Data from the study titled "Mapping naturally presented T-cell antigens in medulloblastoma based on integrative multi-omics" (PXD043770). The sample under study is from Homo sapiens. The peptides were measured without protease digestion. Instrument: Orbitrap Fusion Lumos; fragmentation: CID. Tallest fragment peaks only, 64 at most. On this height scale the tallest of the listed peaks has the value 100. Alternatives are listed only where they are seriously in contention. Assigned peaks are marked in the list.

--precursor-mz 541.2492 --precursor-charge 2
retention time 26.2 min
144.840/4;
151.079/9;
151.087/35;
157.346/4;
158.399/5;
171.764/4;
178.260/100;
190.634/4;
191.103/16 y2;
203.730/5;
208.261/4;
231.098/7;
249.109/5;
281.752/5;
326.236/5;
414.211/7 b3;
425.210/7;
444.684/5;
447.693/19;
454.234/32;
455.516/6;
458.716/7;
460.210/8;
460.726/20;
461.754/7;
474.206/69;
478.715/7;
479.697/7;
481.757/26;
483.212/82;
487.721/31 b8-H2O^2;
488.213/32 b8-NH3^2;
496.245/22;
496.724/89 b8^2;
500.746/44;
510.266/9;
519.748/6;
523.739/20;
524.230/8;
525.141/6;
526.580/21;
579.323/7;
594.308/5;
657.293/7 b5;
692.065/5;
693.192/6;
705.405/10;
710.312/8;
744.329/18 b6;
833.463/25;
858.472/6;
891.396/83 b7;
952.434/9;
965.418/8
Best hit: REQDQSFTA (confidence 0.98)
PTMs: none | Chemical formula: C44H68N14O18 | Calculated mass: 1080.4836 Da | Error: +0.2 ppm | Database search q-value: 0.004 | Source protein: Inhibitor of nuclear factor kappa-B kinase subunit beta (IKBKB, O14920) | Residues: 728-736 | Precursor neutral mass: 1080.484 Da